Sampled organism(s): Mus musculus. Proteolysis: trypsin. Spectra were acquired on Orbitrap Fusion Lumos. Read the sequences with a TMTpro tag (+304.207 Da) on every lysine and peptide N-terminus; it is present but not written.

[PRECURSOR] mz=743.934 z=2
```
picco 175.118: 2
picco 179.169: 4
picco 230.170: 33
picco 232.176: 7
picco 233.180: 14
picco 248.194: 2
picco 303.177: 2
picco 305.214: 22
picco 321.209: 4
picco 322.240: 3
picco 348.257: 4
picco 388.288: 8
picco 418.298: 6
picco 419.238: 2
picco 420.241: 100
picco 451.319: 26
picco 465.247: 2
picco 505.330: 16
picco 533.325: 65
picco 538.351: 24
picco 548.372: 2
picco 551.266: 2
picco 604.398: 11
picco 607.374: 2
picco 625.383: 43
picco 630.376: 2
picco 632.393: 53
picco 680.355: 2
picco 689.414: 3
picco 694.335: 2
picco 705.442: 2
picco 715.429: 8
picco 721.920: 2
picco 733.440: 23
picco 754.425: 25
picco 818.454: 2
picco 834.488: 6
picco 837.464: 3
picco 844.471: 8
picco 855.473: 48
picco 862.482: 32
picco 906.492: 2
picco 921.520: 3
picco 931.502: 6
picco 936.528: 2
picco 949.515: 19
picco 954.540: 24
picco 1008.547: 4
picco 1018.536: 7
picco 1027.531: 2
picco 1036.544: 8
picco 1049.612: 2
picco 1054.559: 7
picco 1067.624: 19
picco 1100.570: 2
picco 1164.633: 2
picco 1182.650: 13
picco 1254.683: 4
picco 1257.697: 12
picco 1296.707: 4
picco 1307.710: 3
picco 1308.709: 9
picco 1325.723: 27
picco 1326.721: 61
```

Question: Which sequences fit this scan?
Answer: DIVTESSK
Certainty: 99%

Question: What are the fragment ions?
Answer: 305.214 -> tag ion, 419.238 -> y(5)-H2O(2+), 420.241 -> b(1), 451.319 -> y(1), 505.330 -> a(2), 533.325 -> b(2), 538.351 -> y(2), 604.398 -> a(3), 607.374 -> y(3)-H2O, 625.383 -> y(3), 632.393 -> b(3), 705.442 -> a(4), 715.429 -> b(4)-H2O, 733.440 -> b(4), 754.425 -> y(4), 834.488 -> a(5), 837.464 -> y(5)-H2O, 844.471 -> b(5)-H2O, 855.473 -> y(5), 862.482 -> b(5), 921.520 -> a(6), 931.502 -> b(6)-H2O, 936.528 -> y(6)-H2O, 949.515 -> b(6), 954.540 -> y(6), 1008.547 -> a(7), 1018.536 -> b(7)-H2O, 1036.544 -> b(7), 1049.612 -> y(7)-H2O, 1067.624 -> y(7)

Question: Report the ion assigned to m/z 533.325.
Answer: The ion b(2) gives the peak at m/z 533.325; it corresponds to the first 2 residues (DI), charge 1+.

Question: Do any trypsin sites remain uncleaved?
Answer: Missed cleavages: none.

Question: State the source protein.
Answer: Protein VAC14 homolog (Vac14, Q80WQ2), residues 163 to 170.